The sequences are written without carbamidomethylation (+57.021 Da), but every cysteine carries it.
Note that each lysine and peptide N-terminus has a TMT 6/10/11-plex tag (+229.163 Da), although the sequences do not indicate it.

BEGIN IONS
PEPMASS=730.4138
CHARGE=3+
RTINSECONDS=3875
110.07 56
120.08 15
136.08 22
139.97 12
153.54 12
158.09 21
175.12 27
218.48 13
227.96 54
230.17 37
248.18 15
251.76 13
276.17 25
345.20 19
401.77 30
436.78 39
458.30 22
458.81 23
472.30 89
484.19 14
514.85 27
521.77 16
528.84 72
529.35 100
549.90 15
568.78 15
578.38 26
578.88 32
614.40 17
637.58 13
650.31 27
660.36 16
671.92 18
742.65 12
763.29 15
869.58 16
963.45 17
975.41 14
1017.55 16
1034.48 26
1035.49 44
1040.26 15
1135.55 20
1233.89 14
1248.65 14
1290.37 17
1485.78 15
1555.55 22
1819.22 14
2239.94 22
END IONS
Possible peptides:
  DKVAALVANAQSSAETR, 99%
Modified residues: only the fixed ones; Theoretical neutral mass: 2188.2217 Da; Precursor mass error: -1.0 ppm; Intensity explained: 36%; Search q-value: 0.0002; Protein's organism: Drosophila melanogaster; Precursor neutral mass: 2188.220 Da; Stretches of unproven order: K2-A4, N9-Q11, S12-E15
Peak assignments:
- y1-NH3, 158.09
- y1, 175.12
- tag ion, 230.17
- y2, 276.17
- b1, 345.20
- b4²⁺, 436.78
- b5²⁺, 472.30
- b6²⁺, 528.84
- b7²⁺, 578.38
- b7²⁺ isotope, 578.88
- y6, 650.31
- y9, 963.45
- y10, 1034.48

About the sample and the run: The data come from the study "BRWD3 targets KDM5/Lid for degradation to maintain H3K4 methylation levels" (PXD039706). This sample is of Drosophila melanogaster origin. Recorded for this sample: material: embryos; time: 18-24 h after egg laying; extract: anti-HA immunoprecipitation; mixed conditions: BRWD3-HA IP and Oregon-R control IP, 3 replicates each. Digest: trypsin. Spectra were recorded on Orbitrap Fusion using HCD fragmentation.